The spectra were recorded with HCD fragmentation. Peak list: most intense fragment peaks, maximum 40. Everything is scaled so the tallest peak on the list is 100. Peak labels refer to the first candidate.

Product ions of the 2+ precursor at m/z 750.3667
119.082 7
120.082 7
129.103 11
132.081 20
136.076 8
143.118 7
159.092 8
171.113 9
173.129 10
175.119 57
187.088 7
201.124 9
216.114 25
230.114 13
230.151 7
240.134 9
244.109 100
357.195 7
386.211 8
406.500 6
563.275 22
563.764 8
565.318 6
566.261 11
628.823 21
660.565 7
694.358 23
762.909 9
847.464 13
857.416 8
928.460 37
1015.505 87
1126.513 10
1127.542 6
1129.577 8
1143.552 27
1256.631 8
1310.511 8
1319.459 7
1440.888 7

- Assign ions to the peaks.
  120.082: F immonium, 136.076: Y immonium, 159.092: W immonium, 175.119: y1, 216.114: a2, 244.109: b2, 357.195: b3, 563.275: y9-H2O++, 563.764: y9-NH3++, 566.261: y4, 628.823: y10++, 694.358: y5, 857.416: y6, 928.460: y7, 1143.552: y9, 1256.631: y10

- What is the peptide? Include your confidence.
  GWLQSAYKEFDR, probability 99%

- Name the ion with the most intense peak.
  Identity of m/z 244.109: b2 - the first 2 residues (GW), charge 1+.

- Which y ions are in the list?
  y1, y4, y5, y6, y7, y9 and y10.

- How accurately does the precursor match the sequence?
  The deviation from the calculated m/z of 750.3675 is -1.1 ppm.